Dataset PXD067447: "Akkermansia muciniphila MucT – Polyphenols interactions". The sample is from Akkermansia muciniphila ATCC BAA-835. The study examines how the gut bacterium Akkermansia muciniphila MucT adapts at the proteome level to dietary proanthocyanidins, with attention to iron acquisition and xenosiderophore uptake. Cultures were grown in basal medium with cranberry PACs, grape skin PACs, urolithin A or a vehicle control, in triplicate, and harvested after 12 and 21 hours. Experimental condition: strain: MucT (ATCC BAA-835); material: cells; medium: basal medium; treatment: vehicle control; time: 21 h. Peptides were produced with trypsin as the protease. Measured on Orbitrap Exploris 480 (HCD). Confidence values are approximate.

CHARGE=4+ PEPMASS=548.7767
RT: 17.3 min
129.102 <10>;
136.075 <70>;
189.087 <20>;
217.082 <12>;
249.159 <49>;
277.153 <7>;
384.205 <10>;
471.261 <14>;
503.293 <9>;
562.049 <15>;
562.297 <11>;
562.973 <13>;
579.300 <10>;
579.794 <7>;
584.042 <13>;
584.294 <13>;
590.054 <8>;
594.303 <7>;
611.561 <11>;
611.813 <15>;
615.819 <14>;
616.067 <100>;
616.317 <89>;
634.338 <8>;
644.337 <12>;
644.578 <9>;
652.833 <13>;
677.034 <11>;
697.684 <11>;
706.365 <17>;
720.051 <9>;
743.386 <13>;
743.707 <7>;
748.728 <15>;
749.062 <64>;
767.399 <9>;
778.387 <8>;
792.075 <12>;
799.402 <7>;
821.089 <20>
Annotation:
y9^2 471.26
y11^2 +TD 579.30
y12^2 +F 652.83
y15^2 +GHV 799.40
y20^3 697.68
Best hit: TGDAHLGHVFTDGPKEQGGLR
Estimated probability: 90%
Modifications: none; Molecular formula: C94H146N30O31; Bond coverage: 5 of 20; Order not fixed by the main ion series: G2-L6, G7-V9, T11-D12, G13-R21